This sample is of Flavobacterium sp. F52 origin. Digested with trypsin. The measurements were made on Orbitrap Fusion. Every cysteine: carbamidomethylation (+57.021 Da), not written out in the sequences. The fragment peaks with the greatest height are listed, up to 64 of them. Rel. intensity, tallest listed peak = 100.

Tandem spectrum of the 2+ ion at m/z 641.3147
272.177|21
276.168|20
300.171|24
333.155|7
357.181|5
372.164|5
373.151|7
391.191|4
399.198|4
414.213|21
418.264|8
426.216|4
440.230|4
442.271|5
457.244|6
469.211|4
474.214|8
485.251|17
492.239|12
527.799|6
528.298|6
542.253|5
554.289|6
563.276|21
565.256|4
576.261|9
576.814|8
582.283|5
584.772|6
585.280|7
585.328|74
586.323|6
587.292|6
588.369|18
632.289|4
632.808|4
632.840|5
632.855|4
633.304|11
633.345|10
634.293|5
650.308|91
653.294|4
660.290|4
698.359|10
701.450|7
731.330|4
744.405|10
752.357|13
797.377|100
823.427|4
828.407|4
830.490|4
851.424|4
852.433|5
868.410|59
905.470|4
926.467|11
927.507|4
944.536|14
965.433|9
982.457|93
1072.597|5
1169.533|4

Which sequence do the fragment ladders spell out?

The neutral mass of the precursor (m/z 641.3147, 2+) is 1280.615 Da.

y series, reading in from the C-terminus, initial value water plus a proton (19.018):
y2 276.168: +257.150 = a mass that would fit E + K, or R + T
y3 391.191: +115.023 = D
y4 492.239: +101.048 = T
y5 563.276: +71.037 = A
y6 650.308: +87.032 = S
y7 797.377: +147.069 = F
y8 868.410: +71.033 = A
y9 982.457: +114.047 = N
Subtract the last y ion from the whole peptide (MH+): 299.17 = a mass that would fit L/I + W

b series, N-terminal residue first, counted from a proton (1.007):
b2 300.171: +299.164 = a mass that would fit L/I + W
b3 414.213: +114.042 = N
b4 485.251: +71.038 = A

Putting the steps together: [299.164]NAFSATD[257.150]. This is not a full sequence.

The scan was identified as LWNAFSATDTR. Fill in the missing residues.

299.164: LW, 299.163 by calculation
257.150: TR, 257.149 by calculation
The whole peptide comes to 1280.615 Da, against 1280.615 measured.

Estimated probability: 0.99
Peak identities: 272.177 -> a2, 276.168 -> y2, 300.171 -> b2, 333.155 -> internal-NAF, 372.164 -> internal-WNA, 391.191 -> y3, 399.198 -> y7++, 414.213 -> b3, 485.251 -> b4, 492.239 -> y4, 563.276 -> y5, 576.261 -> y10-NH3++, 584.772 -> y10++, 632.289 -> y6-H2O, 632.808 -> prec-NH3++, 650.308 -> y6, 797.377 -> y7, 868.410 -> y8, 965.433 -> y9-NH3, 982.457 -> y9
Probably co-isolated: LPQNEIGLSALK [z=2] - 418.264 -> y4, 582.283 -> b5, 588.369 -> y6, 701.450 -> y7, 944.536 -> y9, 1072.597 -> y10